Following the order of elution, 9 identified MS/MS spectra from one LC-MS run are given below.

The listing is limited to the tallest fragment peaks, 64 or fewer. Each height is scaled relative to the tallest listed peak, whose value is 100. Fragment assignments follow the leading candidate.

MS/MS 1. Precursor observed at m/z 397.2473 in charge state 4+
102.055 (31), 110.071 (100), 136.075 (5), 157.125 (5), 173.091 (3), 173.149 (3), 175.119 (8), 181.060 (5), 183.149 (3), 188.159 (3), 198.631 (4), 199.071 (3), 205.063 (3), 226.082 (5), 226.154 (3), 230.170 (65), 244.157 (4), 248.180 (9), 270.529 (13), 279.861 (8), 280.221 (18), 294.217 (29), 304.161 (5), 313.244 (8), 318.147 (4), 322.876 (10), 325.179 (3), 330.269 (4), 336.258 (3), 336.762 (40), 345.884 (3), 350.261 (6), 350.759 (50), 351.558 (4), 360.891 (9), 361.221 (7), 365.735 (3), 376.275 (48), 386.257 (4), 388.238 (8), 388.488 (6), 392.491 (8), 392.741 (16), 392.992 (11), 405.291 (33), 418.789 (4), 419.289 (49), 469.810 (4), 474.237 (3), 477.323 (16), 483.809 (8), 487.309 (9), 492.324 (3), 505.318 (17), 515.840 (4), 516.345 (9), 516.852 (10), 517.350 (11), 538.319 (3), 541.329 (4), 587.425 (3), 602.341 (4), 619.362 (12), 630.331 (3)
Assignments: 110.071 [Imm-H], 230.170 [cleaved tag], 350.759 [b2²⁺], 419.289 [b3²⁺], 376.275 [y1], 102.055 [Imm-E], 294.217 [b1²⁺], 505.318 [y2], 392.741 [parent-NH3⁴⁺], 619.362 [y3], 392.992 [parent-NH3⁴⁺ 13C], 322.876 [b4³⁺], 487.309 [y2-H2O], 360.891 [b5³⁺], 392.491 [parent-H2O⁴⁺], 483.809 [b4²⁺], 279.861 [b3³⁺], 244.157 [y2-H2O²⁺], 587.425 [b1]
Proposed sequence: [TMT6plex]-K[TMT6plex]IHENEK[TMT6plex] as its M+1 isotope (98%)
Formula: C62[13C]12H124N15[15N]3O19; Neutral mass: 1584.960 Da (M+1 peak)

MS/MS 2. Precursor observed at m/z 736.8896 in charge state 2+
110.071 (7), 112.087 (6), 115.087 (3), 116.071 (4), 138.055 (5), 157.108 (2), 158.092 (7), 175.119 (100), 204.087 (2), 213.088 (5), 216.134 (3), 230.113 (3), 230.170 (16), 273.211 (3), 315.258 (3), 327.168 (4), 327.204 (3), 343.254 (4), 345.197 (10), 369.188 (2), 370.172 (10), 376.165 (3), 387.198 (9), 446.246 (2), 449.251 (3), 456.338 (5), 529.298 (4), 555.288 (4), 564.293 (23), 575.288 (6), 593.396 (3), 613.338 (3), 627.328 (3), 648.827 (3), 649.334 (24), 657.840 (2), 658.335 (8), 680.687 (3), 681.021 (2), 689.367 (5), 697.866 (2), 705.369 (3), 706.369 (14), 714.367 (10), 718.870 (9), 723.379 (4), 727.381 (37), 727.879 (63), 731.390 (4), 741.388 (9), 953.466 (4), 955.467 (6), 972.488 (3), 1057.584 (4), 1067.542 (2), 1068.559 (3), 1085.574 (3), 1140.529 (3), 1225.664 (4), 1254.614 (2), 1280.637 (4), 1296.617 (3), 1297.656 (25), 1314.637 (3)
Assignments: 175.119 [y1], 727.879 [parent-NH3²⁺], 727.381 [parent-H2O²⁺], 1297.656 [b10], 649.334 [b10²⁺], 564.293 [y10²⁺], 230.170 [cleaved tag], 370.172 [y3-NH3], 714.367 [b4-NH3], 345.197 [b1], 387.198 [y3], 741.388 [y7], 158.092 [y1-NH3], 112.087 [Imm-R-NH3], 955.467 [b7-NH3], 575.288 [b3], 213.088 [internal-PD], 723.379 [y7-H2O], 1280.637 [b10-NH3], 1057.584 [a8], 555.288 [y10-H2O²⁺], 731.390 [b4], 1085.574 [b8], 972.488 [b7], 449.251 [y8²⁺], 1068.559 [b8-NH3], 157.108 [y1-H2O], 369.188 [y3-H2O], 446.246 [b2]
Proposed sequence: [TMT6plex]-DTERPSGIPDR as its M+1 isotope (99%)
Formula: C58[13C]4H103N18[15N]O22; Neutral mass: 1471.765 Da (M+1 peak)

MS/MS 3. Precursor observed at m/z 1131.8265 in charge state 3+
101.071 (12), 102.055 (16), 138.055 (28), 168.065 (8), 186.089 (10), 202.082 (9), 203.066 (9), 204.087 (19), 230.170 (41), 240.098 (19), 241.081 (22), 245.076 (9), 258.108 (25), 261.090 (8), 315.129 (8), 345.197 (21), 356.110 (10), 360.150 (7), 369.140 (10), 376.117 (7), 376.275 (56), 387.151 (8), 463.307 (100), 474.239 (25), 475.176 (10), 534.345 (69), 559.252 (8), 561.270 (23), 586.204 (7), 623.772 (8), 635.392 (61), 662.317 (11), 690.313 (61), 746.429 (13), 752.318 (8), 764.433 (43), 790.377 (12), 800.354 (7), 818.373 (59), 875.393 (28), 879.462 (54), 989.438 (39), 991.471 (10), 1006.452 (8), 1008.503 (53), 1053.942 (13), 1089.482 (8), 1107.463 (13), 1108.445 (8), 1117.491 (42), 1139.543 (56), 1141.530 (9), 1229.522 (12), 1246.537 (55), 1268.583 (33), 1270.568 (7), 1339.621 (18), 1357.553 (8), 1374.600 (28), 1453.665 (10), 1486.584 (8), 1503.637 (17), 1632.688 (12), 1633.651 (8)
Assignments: 463.307 [y2], 534.345 [y3], 690.313 [b4], 635.392 [y4], 818.373 [b5], 376.275 [y1], 1246.537 [b9], 879.462 [y6], 1008.503 [y7], 764.433 [y5], 1117.491 [b8], 230.170 [cleaved tag], 989.438 [b7], 875.393 [b6], 1374.600 [b10], 474.239 [b2], 258.108 [internal-EQ], 561.270 [b3], 345.197 [b1], 240.098 [internal-EQ-H2O], 1503.637 [b11], 102.055 [Imm-E], 746.429 [y5-H2O], 1632.688 [b12], 101.071 [Imm-Q], 790.377 [a5], 662.317 [a4], 369.140 [internal-EQE-H2O], 186.089 [internal-QG], 991.471 [y7-NH3], 245.076 [internal-ED], 203.066 [internal-DS], 202.082 [internal-SN], 387.151 [internal-EQE], 315.129 [internal-EQG], 800.354 [b5-H2O], 360.150 [internal-SSNA]
Proposed sequence: [TMT6plex]-DESEQGNQEQEEDSSNAEM[Oxidation]EDETASK[TMT6plex] as its M+3 isotope (90%)
Formula: C126[13C]8H210N34[15N]2O64S; Neutral mass: 3392.458 Da (M+3 peak)

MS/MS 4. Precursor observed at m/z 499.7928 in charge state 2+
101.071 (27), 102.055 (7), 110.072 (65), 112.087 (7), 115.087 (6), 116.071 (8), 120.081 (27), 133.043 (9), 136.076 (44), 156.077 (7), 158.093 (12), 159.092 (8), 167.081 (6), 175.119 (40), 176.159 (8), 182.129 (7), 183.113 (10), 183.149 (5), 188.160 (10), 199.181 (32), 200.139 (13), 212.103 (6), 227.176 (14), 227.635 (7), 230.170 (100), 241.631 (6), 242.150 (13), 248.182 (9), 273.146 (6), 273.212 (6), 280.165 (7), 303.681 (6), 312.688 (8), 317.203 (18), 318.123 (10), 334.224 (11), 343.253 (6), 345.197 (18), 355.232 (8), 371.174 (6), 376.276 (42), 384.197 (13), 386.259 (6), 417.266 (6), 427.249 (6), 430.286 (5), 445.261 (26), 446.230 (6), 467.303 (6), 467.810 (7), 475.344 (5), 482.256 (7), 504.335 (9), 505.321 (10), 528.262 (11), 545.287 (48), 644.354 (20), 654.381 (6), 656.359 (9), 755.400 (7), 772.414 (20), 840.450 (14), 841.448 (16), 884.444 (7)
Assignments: 545.287 [y4], 175.119 [y1], 199.181 [a2], 101.071 [Imm-Q], 772.414 [y6], 644.354 [y5], 227.176 [b2], 158.093 [y1-NH3], 528.262 [y4-NH3], 318.123 [y2-NH3], 133.043 [Imm-C(cam)], 355.232 [b3], 112.087 [Imm-R-NH3], 371.174 [internal-PLC[Carbamidomethyl]], 273.146 [y4²⁺]
Proposed sequence: ILQVPLC[Carbamidomethyl]R (95%)
Formula: C44H79N13O11S; Neutral mass: 997.571 Da

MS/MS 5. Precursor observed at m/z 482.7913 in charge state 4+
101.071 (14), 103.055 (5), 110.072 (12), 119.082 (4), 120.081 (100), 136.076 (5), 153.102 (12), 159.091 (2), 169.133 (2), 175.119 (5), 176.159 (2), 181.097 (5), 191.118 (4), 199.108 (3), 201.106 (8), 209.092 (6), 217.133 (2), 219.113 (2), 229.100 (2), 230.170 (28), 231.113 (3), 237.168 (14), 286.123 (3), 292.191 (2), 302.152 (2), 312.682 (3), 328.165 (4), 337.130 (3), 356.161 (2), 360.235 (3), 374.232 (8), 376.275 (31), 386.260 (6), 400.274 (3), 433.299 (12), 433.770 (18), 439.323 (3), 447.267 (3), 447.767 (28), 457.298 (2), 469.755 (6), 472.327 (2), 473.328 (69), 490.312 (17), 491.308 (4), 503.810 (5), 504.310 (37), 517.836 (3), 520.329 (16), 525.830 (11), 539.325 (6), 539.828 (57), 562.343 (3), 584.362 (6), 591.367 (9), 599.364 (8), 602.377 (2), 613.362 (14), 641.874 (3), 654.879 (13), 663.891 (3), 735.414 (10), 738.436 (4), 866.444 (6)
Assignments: 120.081 [Imm-F], 473.328 [y2], 539.828 [b5²⁺], 504.310 [b4²⁺], 376.275 [y1], 230.170 [cleaved tag], 447.767 [b3²⁺], 237.168 [y2²⁺], 101.071 [Imm-Q], 613.362 [b6²⁺], 654.879 [b7-H2O²⁺], 374.232 [b2²⁺], 584.362 [y3-NH3], 191.118 [internal-AF-CO], 663.891 [b7²⁺], 219.113 [internal-AF]
Proposed sequence: [TMT6plex]-K[TMT6plex]C[Carbamidomethyl]FLAFTQPK[TMT6plex] as its M+1 isotope (98%)
Formula: C82[13C]12H150N17[15N]3O20S; Neutral mass: 1927.136 Da (M+1 peak)

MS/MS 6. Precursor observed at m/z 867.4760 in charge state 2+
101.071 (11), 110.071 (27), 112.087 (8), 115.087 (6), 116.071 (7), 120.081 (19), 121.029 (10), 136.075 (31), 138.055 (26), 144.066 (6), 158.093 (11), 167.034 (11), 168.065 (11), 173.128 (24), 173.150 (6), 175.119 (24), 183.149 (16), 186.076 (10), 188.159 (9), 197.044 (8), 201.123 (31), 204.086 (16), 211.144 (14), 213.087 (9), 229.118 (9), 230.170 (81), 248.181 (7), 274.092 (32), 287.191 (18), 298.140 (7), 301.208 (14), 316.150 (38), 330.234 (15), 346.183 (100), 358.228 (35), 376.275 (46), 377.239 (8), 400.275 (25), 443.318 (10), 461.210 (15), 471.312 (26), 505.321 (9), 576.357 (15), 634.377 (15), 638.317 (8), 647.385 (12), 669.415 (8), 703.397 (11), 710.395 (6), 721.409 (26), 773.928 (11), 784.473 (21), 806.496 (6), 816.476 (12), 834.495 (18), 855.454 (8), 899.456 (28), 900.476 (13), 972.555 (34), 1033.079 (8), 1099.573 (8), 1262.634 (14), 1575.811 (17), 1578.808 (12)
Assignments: 346.183 [y4], 230.170 [cleaved tag], 358.228 [b2], 136.075 [Imm-Y], 899.456 [y9], 471.312 [b3], 721.409 [b5], 175.119 [y1], 834.495 [b6], 287.191 [b1], 634.377 [b4], 330.234 [a2], 461.210 [y5], 1262.634 [y12], 816.476 [b6-H2O], 703.397 [b5-H2O], 158.093 [y1-NH3], 443.318 [a3], 1099.573 [y11], 112.087 [Imm-R-NH3], 806.496 [a6]
Proposed sequence: [TMT6plex]-GAIYSIPIVEDGGGR as its M+1 isotope (99%)
Formula: C74[13C]4H126N19[15N]O24; Neutral mass: 1732.937 Da (M+1 peak)

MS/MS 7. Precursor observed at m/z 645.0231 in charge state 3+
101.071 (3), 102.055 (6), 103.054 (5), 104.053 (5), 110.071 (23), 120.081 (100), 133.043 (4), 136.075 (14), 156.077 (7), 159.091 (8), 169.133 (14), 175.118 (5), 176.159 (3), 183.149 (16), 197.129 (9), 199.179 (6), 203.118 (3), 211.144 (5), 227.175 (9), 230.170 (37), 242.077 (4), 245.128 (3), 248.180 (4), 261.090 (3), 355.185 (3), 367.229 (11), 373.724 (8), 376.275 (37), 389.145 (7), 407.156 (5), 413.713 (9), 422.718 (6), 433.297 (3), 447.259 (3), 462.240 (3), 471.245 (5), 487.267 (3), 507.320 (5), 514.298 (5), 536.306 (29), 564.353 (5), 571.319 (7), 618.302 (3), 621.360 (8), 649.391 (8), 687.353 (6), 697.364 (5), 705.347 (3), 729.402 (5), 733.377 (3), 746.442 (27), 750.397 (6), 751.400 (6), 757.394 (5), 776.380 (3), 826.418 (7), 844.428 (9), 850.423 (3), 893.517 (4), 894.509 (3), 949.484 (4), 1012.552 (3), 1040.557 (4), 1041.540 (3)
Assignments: 120.081 [Imm-F], 230.170 [cleaved tag], 376.275 [y1], 536.306 [y2], 746.442 [y4], 110.071 [Imm-H], 183.149 [internal-PI-CO], 169.133 [internal-PV-CO], 367.229 [b1], 197.129 [internal-PV], 413.713 [b5-H2O²⁺], 844.428 [b5], 159.091 [Imm-W], 649.391 [y3], 373.724 [y4²⁺], 571.319 [b3], 826.418 [b5-H2O], 422.718 [b5²⁺], 757.394 [b4], 471.245 [b6²⁺], 729.402 [a4], 514.298 [b2], 211.144 [internal-PI], 133.043 [Imm-C(cam)], 893.517 [y5], 1040.557 [b7], 447.259 [y5²⁺], 462.240 [b6-H2O²⁺], 245.128 [internal-FP], 1012.552 [a7]
Proposed sequence: [TMT6plex]-HFGWSPVFPIC[Carbamidomethyl]K[TMT6plex] (99%)
Formula: C88[13C]8H139N19[15N]2O19S; Neutral mass: 1932.047 Da

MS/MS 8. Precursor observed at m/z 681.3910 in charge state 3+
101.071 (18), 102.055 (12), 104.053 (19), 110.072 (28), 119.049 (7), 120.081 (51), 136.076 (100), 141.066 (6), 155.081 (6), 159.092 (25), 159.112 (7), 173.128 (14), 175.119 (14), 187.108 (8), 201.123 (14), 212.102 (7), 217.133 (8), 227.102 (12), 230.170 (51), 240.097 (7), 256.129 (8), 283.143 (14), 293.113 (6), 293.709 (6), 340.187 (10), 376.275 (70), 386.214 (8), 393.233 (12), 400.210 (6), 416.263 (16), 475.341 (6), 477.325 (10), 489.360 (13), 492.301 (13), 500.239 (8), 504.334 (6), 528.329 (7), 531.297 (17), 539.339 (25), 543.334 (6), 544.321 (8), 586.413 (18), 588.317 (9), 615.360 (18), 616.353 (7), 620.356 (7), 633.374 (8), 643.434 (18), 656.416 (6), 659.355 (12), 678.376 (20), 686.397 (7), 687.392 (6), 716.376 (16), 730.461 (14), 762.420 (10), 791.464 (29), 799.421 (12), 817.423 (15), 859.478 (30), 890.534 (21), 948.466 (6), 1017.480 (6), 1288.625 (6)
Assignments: 136.076 [Imm-Y], 376.275 [y1], 230.170 [cleaved tag], 791.464 [b4], 159.092 [Imm-W], 890.534 [b5], 678.376 [b3], 586.413 [y3], 643.434 [y4], 101.071 [Imm-Q], 730.461 [y5], 489.360 [y2], 492.301 [b2], 102.055 [Imm-E], 393.233 [b1], 616.353 [y9-H2O²⁺], 293.709 [y3²⁺]
Proposed sequence: [TMT6plex]-YVWLVYEQSGPLK[TMT6plex] as its M+2 isotope (98%)
Formula: C93[13C]8H152N18[15N]2O24; Neutral mass: 2041.151 Da (M+2 peak)

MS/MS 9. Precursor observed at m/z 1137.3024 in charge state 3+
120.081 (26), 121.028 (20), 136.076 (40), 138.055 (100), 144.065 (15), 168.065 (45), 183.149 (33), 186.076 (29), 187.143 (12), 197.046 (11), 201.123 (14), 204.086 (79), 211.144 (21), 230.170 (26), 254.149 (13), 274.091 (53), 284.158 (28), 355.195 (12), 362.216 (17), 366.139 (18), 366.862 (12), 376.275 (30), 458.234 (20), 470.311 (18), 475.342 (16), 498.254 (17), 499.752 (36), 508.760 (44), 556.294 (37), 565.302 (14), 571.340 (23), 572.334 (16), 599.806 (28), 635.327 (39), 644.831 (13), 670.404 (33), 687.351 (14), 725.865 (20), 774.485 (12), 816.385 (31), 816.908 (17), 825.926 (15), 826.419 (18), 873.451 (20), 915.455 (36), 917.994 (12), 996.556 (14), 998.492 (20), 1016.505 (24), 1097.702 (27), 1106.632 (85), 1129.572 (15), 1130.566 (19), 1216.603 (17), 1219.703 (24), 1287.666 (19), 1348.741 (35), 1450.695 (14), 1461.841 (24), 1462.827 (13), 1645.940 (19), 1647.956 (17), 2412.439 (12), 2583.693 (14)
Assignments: 1106.632 [y10], 136.076 [Imm-Y], 915.455 [b7], 1348.741 [y12], 816.385 [b6], 230.170 [cleaved tag], 1219.703 [y11], 1016.505 [b8], 1461.841 [y13], 998.492 [b8-H2O], 1287.666 [b11], 1130.566 [b9 13C], 1645.940 [y15], 470.311 [y4], 1216.603 [b10], 572.334 [b4], 1129.572 [b9], 1450.695 [b12], 687.351 [b5]
Proposed sequence: [TMT6plex]-GGVEDEVTLSAYVTIALLEIPLSTTHPVVR as its M+1 isotope (90%)
Formula: C151[13C]4H255N36[15N]O48; Neutral mass: 3408.885 Da (M+1 peak)

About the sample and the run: Sample organism: Canis lupus familiaris. Cerebrospinal fluid proteomes of healthy dogs, dogs with idiopathic epilepsy with or without antiepileptic medication, and dogs with seizures due to structural brain abnormalities were compared. Individual samples were TMT-labelled and multiplexed with a pooled internal standard. Sample details: material: cerebrospinal fluid. Cleaved with trypsin. Spectra from Q Exactive Plus.